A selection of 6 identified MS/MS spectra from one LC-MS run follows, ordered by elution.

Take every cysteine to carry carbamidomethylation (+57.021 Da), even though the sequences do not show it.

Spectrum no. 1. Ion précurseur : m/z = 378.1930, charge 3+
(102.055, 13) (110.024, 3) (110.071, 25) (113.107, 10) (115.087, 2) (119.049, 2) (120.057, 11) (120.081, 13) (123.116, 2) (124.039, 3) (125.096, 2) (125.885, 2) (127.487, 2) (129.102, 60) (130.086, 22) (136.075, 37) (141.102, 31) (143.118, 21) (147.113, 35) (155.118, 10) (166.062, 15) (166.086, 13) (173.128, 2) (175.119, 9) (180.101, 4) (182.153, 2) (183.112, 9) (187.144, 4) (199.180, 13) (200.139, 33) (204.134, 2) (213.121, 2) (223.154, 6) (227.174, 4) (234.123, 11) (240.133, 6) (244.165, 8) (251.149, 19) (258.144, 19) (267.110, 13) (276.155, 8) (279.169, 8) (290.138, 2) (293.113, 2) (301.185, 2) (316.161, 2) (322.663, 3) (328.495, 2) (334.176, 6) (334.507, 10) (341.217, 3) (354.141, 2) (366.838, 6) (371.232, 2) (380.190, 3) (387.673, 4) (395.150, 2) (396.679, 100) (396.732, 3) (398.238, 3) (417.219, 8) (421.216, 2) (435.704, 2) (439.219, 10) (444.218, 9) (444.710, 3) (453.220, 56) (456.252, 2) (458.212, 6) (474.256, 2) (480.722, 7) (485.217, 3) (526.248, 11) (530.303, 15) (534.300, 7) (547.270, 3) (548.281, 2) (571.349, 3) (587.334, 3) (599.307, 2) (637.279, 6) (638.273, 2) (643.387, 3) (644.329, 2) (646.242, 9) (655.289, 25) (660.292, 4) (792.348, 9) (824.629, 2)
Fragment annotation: y1 +K (147.113), y2 +E (276.155), y3 +Y (439.219), y4 +S (526.248), y5 +E (655.289), y6 +H (792.348), y6^2 (396.679), y7^2 +I (453.220), b3 +NII (341.217), y1-18 (129.102), y1-17 (130.086), y2-18 (258.144), y5-18 (637.279), y6-18^2 (387.673), y7-18^2 (444.218), y7-17^2 (444.710), b8-17^2 (485.217), a2 (200.139), internal II-28 (199.180), internal IH-28 (223.154), internal II (227.174), internal IH (251.149), internal HE (267.110), internal YE (293.113), internal HES (354.141), internal IHE (380.190), imm(E) (102.055), imm(H) (110.071), imm(Y) (136.075)
Sequences that fit: {"NIIHESYEK": "99%"}
Observed mass: 1131.557 Da

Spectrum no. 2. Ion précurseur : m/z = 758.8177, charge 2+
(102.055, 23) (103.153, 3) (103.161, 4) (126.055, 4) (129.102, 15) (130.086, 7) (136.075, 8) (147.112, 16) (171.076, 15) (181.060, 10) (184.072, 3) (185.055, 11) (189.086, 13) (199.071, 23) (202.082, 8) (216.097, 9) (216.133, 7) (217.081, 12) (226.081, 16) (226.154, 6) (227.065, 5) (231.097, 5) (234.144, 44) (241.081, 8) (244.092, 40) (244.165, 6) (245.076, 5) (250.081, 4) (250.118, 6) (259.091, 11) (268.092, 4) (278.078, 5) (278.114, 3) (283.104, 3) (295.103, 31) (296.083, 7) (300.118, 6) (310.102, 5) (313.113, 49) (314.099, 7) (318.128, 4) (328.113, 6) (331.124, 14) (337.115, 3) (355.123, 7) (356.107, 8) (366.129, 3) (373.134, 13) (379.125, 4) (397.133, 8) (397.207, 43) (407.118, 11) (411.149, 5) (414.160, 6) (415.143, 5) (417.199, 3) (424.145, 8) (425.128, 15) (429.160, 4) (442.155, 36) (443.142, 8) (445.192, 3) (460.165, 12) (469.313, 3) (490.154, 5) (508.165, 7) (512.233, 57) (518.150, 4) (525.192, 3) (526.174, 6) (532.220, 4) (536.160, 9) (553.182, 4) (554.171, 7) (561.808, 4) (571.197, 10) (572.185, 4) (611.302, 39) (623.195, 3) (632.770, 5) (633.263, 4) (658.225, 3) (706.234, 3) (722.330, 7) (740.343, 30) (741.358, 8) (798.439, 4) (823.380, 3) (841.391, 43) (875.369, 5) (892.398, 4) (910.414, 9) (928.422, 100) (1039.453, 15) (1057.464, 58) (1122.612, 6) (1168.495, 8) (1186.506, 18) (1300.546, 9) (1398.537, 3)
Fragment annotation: y1 +K (147.112), y2 +S (234.144), y3 +Y (397.207), y4 +D (512.233), y5 +V (611.302), y6 +E (740.343), y7 +T (841.391), y8 +S (928.422), y9 +E (1057.464), y10 +E (1186.506), y11 +N (1300.546), b2 +ES (217.081), b3 +N (331.124), b4 +E (460.165), y1-18 (129.102), y1-17 (130.086), y2-18 (216.133), y6-18 (722.330), y7-18 (823.380), y8-18 (910.414), y9-18 (1039.453), y10-18 (1168.495), b2-18 (199.071), b3-18 (313.113), b3-17 (314.099), b4-18 (442.155), b4-17 (443.142), b5-18 (571.197), b5-17 (572.185), b6-18 (658.225), a1 (102.055), a2 (189.086), internal SN-18 (184.072), internal SN (202.082), internal NE-28 (216.097), internal NE-18 (226.081), internal TE (231.097), internal EE-18 (241.081), internal NE (244.092), internal EE (259.091), internal EST-18 (300.118), internal EST (318.128), internal NEE-18 (355.123), internal DYS (366.129), internal NEE (373.134), internal STEV (417.199), internal TEVD (445.192), imm(Y) (136.075)
Sequences that fit: {"ESNEESTEVDYSK": "99%"}
Observed mass: 1515.621 Da

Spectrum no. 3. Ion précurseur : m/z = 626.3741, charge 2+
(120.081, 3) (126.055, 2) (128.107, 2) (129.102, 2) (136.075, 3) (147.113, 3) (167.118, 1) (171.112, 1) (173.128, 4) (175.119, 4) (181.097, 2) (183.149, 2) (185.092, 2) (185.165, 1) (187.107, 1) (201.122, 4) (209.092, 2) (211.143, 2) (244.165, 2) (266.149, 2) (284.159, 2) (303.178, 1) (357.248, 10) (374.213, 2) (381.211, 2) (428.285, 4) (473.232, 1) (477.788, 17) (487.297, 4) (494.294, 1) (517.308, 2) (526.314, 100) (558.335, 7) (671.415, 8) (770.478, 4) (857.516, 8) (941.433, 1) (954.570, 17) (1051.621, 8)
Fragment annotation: y1 +R (175.119), y2 +Q (303.178), y3 +A (374.213), y4 +I (487.297), y5 +A (558.335), y6 +L (671.415), y7 +V (770.478), y8 +S (857.516), y9 +P (954.570), y9^2 (477.788), y10 +P (1051.621), y10^2 (526.314), b2 +VT (201.122), y10-18^2 (517.308), a2 (173.128), internal PS (185.092), internal SV (187.107), internal PSV-18 (266.149), internal PSV (284.159), internal PPSV (381.211), internal PPSVL (494.294)
Sequences that fit: {"VTPPSVLAIAQR": "99%"}
Observed mass: 1250.734 Da

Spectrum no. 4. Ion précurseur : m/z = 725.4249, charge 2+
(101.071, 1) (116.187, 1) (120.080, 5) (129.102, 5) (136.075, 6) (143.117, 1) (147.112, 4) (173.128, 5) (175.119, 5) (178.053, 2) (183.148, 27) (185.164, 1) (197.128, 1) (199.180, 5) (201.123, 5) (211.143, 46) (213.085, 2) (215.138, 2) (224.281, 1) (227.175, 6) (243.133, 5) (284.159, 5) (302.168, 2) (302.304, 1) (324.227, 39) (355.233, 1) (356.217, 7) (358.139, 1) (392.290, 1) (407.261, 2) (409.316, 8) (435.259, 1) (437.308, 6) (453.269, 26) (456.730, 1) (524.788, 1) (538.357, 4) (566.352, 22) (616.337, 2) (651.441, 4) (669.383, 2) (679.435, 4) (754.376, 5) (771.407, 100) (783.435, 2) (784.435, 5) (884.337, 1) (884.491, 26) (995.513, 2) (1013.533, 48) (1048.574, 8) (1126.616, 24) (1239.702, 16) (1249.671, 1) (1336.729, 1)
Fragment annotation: y1 +R (175.119), y7 (771.407), y8 +I (884.491), y9 +E (1013.533), y10 +I (1126.616), y11 +L (1239.702), b2 +LP (211.143), b3 +L (324.227), b4 +I (437.308), b5 +E (566.352), b6 +I (679.435), y7-17 (754.376), y9-18 (995.513), a2 (183.148), a4 (409.316), a5 (538.357), a6 (651.441), internal LI-28 (199.180), internal IE-28 (215.138), internal LI (227.175), internal IE (243.133), internal LIE (356.217), internal PLIE (453.269)
Sequences that fit: {"LPLIEIPSNNIAR": "99%"}
Observed mass: 1448.835 Da

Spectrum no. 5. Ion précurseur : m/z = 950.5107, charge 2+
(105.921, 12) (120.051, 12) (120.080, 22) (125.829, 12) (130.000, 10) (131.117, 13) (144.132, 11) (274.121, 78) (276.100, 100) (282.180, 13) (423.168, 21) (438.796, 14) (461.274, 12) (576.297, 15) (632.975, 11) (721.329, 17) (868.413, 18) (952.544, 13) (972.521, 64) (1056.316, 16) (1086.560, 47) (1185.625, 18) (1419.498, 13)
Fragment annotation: y4 (461.274), y5 +D (576.297), y9 (972.521), y10 +N (1086.560), y11 +V (1185.625), b2 +LC (274.121)
Sequences that fit: {"LCVASALVNPLSVDNISK": "90%"}
Observed mass: 1899.007 Da

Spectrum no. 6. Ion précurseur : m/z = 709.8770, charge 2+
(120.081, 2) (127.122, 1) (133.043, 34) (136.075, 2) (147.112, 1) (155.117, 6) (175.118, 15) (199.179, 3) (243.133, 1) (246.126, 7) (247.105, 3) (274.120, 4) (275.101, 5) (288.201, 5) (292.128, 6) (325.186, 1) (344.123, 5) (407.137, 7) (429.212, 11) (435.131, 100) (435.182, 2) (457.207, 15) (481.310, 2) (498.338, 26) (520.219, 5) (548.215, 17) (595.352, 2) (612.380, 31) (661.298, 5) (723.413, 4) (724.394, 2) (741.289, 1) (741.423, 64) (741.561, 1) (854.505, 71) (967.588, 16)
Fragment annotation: y1 +R (175.118), y2 +I (288.201), y4 +PI (498.338), y5 +N (612.380), y6 +E (741.423), y7 +I (854.505), y8 +I (967.588), b2 +QY (292.128), y4-17 (481.310), y5-17 (595.352), y6-18 (723.413), y6-17 (724.394), b2-18 (274.120), b2-17 (275.101), b3-17 (435.131), b4-17 (548.215), b5-17 (661.298), internal IE (243.133), internal NPI (325.186), imm(C(cam)) (133.043), imm(Y) (136.075)
Sequences that fit: {"QYCIIENPIIR": "99%"}
Observed mass: 1417.739 Da

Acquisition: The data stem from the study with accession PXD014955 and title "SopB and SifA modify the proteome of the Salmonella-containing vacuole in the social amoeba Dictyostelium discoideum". The study covers Dictyostelium discoideum and Salmonella enterica subsp. enterica serovar Typhimurium str. 14028S. Vacuole-enriched fractions run on NuPAGE 4-12% gel, each lane cut into 10 slices, reduced, alkylated, in-gel trypsin digestion, C18 desalting; nano-LC (EASY-nLC 1000, 15 cm C18, 30 min gradient) on Q Exactive Plus, DDA top-10 HCD. The sample: fraction: gel slice 4. Digestion was done with trypsin. Acquired with HCD fragmentation.